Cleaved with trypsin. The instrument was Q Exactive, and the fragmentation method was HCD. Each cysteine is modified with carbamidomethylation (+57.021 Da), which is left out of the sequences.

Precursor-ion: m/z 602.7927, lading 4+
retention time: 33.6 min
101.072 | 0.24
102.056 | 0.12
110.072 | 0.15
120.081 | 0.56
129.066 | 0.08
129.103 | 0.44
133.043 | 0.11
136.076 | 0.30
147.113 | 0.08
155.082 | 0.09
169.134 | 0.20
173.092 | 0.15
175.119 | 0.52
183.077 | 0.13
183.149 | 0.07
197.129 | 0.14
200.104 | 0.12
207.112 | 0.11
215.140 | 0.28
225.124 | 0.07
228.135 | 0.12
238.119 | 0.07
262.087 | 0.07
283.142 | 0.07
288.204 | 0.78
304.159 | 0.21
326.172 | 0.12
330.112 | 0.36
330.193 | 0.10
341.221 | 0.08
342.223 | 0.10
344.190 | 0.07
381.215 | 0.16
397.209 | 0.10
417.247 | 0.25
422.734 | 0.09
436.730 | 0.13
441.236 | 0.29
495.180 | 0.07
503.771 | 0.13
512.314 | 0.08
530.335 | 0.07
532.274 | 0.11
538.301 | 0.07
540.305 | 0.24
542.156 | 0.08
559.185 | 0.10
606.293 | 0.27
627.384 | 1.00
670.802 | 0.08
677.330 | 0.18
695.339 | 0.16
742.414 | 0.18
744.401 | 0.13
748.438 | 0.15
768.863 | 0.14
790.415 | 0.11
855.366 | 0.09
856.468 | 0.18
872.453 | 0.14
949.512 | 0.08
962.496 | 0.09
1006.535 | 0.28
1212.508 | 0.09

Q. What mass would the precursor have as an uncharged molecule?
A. Mass (neutral) 2407.142 Da, computed as (m/z − 1.00728) × 4.

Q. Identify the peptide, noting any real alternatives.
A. FRHVFGQPVKNDQCYEDIR (90%)

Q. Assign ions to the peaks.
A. 175.119 (y1+ +R); 288.204 (y2+ +I); 532.274 (y4+ +ED); 695.339 (y5+ +Y); 855.366 (y6+ +C); 1212.508 (y9+ +NDQ); 670.802 (y10++ +K); 768.863 (y12++ +PV); 441.236 (b3+ +FRH); 540.305 (b4+ +V); 344.190 (b5++ +F); 744.401 (b6+ +G); 872.453 (b7+ +Q); 436.730 (b7++); 677.330 (y5-H2O+); 512.314 (a4+); 283.142 (int. GQP); 101.072 (imm. Q); 102.056 (imm. E); 110.072 (imm. H); 120.081 (imm. F); 133.043 (imm. C(cam)); 136.076 (imm. Y)

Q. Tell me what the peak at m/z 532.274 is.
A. The signal at m/z 532.274 corresponds to y4+, namely the last 4 residues (EDIR), charge 1+.

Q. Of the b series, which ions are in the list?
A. b3, b4, b5, b6 and b7.

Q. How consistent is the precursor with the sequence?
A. Calculated m/z: 602.7946; error: -3.1 ppm.

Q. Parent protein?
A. Coronin-1B (CORO1B, Q9BR76, Homo sapiens), residues 12 to 30.